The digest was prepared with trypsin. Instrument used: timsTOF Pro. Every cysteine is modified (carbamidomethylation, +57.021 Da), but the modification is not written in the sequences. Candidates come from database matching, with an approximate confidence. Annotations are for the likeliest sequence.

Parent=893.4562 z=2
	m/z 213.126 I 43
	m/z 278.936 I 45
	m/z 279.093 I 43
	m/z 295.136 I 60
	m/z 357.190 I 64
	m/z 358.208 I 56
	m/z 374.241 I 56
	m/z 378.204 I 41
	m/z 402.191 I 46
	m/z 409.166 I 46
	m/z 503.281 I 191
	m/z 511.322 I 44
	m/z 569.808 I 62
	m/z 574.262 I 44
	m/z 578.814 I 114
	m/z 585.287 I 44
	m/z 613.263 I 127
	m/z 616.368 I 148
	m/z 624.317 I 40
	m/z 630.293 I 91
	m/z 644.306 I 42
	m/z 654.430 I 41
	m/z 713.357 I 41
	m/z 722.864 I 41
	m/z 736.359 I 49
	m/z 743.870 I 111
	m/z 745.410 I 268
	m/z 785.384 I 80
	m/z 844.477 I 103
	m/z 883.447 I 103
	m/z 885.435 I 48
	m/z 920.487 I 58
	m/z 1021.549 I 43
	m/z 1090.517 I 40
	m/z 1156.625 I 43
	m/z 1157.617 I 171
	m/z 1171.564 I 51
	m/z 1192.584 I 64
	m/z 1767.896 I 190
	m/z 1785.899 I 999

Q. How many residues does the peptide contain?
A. The peptide has 16 residues.

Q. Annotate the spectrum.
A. 1785.90 [precursor]; 745.41 [y6]; 503.28 [y4]; 616.37 [y5]; 578.81 [y10++]; 743.87 [y14++]; 844.48 [y7]; 630.29 [b6]; 357.19 [b3]; 569.81 [y10-H2O++]; 374.24 [y3]; 1156.63 [y10]

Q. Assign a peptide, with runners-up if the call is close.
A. WLGTGDPTNVEIENLK
Confidence in the match: confident, 99%
Lower-ranked matches: none close

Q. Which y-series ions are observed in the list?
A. y3, y4, y5, y6, y7, y10 and y14.

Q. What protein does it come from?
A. Probable mitochondrial ATPase complex subunit atp10 (atp10, Q09836), residues 240 to 255.

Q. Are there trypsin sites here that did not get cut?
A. Zero.

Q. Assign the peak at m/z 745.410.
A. What appears at m/z 745.410 is y6, namely the last 6 residues (EIENLK), charge 1+.